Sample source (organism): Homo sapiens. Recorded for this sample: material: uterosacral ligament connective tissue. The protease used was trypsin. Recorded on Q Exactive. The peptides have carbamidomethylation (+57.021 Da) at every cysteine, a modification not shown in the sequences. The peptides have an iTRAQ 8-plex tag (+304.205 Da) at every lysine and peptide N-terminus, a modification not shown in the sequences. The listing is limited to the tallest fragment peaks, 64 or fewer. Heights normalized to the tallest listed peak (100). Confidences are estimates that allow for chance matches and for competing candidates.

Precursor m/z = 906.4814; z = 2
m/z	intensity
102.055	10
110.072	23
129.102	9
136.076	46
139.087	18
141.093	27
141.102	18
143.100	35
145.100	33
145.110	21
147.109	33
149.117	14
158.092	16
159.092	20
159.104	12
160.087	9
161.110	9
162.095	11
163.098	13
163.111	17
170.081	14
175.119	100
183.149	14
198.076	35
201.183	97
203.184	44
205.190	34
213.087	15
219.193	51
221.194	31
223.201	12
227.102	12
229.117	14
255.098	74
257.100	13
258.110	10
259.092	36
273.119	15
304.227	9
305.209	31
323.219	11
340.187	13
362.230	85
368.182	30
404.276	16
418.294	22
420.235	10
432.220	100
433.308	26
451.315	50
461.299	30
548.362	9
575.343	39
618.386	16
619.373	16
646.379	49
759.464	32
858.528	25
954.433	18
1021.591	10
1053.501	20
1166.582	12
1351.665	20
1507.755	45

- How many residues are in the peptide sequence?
  The peptide has 14 residues.

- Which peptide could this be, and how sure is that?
  GVNAIVYMIDAADR - 0.99

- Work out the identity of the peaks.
  y1 at 175.119 | y4 at 432.220 | y8 at 954.433 | y9 at 1053.501 | y10 at 1166.582 | y12 at 1351.665 | b1 at 362.230 | b2 at 461.299 | b3 at 575.343 | b4 at 646.379 | b5 at 759.464 | b6 at 858.528 | b7 at 1021.591 | y1-NH3 at 158.092 | y2-NH3 at 273.119 | a2 at 433.308 | a4 at 618.386 | imm. Y at 136.076 | intact tag at 305.209

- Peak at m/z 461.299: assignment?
  The m/z 461.299 peak is b2, meaning the first 2 residues (GV), charge 1+.

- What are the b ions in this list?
  b1, b2, b3, b4, b5, b6 and b7.

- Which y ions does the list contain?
  y1, y4, y8, y9, y10 and y12.